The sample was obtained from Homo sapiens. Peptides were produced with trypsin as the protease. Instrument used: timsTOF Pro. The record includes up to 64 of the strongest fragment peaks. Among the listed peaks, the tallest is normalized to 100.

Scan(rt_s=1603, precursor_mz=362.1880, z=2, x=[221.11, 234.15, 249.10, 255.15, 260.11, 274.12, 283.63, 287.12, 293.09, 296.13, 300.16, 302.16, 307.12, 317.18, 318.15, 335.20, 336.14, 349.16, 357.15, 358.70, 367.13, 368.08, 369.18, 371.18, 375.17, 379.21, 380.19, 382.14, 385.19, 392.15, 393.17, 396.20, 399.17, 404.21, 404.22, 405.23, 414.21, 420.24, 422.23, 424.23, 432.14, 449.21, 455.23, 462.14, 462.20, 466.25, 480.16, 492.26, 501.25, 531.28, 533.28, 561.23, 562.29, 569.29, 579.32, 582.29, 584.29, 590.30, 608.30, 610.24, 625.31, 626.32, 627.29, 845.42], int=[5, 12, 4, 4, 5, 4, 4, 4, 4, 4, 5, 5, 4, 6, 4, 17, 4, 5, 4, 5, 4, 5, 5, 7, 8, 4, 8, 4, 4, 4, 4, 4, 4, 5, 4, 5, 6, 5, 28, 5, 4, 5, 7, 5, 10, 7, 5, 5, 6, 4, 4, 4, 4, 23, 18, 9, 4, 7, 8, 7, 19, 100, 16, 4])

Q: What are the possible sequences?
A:
1) PGFSTSK: very high

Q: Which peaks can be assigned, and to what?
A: y6+ (626.32); y4+ (422.23); y5+ (569.29); y3+ (335.20); y2+ (234.15); y6-H2O+ (608.30); b4-H2O+ (371.18)